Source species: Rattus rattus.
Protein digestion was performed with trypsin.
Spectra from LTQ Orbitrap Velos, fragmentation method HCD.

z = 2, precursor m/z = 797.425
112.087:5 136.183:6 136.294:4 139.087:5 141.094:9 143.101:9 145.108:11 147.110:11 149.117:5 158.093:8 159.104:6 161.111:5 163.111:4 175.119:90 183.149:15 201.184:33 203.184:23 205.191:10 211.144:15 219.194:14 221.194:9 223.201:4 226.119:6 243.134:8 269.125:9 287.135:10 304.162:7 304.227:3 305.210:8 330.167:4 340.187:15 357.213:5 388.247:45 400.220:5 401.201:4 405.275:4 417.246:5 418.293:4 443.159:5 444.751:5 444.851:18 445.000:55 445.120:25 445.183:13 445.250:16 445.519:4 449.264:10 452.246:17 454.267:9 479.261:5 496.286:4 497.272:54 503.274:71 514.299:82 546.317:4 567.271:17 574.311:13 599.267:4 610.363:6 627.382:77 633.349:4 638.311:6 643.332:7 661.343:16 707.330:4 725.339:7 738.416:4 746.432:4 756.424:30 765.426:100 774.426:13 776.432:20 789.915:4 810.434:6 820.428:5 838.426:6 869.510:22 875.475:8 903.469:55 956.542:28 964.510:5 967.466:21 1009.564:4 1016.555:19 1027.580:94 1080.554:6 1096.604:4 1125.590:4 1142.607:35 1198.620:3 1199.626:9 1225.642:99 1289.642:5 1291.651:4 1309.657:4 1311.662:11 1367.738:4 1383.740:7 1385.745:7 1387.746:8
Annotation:
- y1+, 175.119
- y2+, 304.162
- y3+, 417.246
- y4+, 514.299
- y5+, 627.382
- y6+, 756.424
- y7+, 869.510
- y8+, 956.542
- y9+, 1027.580
- y10+, 1142.607
- b1+, 452.246
- b2+, 567.271
- b3+, 638.311
- b4+, 725.339
- b5+, 838.426
- b6+, 967.466
- b7+, 1080.554
- y1-NH3+, 158.093
- y2-NH3+, 287.135
- y3-NH3+, 400.220
- y4-H2O+, 496.286
- y4-NH3+, 497.272
- y5-NH3+, 610.363
- y6-H2O+, 738.416
- y9-H2O+, 1009.564
- y10-NH3+, 1125.590
- b2-CH4SO+, 503.274
- b3-CH4SO+, 574.311
- b4-CH4SO+, 661.343
- b4-H2O+, 707.330
- b5-CH4SO+, 774.426
- b6-CH4SO+, 903.469
- b7-CH4SO+, 1016.555
- a5+, 810.434
- precursor-CH4SO++, 765.426
- int. SLE, 330.167
- int. EIP, 340.187
- int. ASLE, 401.201
- R-NH3 immonium, 112.087
- whole tag, 305.210
Possible sequences:
- [iTRAQ8plex]-M[Oxidation]DASLEIPLER (99%)
PTMs: an iTRAQ 8-plex tag on the N-terminus and oxidation on M1
Explained intensity: 59%
Bonds covered: 10 of 10
Measured neutral mass: 1592.835 Da